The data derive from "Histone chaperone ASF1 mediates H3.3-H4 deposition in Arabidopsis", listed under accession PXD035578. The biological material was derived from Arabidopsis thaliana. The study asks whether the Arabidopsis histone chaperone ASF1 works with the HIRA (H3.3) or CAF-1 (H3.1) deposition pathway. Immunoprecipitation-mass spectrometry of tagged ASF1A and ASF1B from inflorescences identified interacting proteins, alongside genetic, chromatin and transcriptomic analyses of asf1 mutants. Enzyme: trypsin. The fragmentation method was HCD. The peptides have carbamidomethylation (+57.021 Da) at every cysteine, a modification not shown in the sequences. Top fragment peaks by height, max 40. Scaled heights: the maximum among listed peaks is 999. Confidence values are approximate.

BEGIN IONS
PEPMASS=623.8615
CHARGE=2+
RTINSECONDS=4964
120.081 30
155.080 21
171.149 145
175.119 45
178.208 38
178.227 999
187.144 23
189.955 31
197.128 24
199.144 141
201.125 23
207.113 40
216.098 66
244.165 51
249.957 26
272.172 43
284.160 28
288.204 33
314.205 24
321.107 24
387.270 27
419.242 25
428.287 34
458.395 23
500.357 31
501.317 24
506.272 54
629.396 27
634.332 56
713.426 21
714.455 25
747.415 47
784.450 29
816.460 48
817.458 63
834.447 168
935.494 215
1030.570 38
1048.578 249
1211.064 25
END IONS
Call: VVLTSLQSFPR
Estimated confidence: firm, 99%
Mods: none | Formula: C57H95N15O16 | Precursor mass error: +0.3 ppm | Bond coverage: 9 of 10 | Precursor neutral mass: 1245.708 Da
Fragment matches: 120.081 -> immonium F | 171.149 -> a2 | 175.119 -> y1 | 199.144 -> b2 | 201.125 -> int(SL) | 216.098 -> int(QS) | 272.172 -> y2 | 314.205 -> int(VLT) | 419.242 -> y3 | 506.272 -> y4 | 634.332 -> y5 | 747.415 -> y6 | 834.447 -> y7 | 935.494 -> y8 | 1030.570 -> y9-H2O | 1048.578 -> y9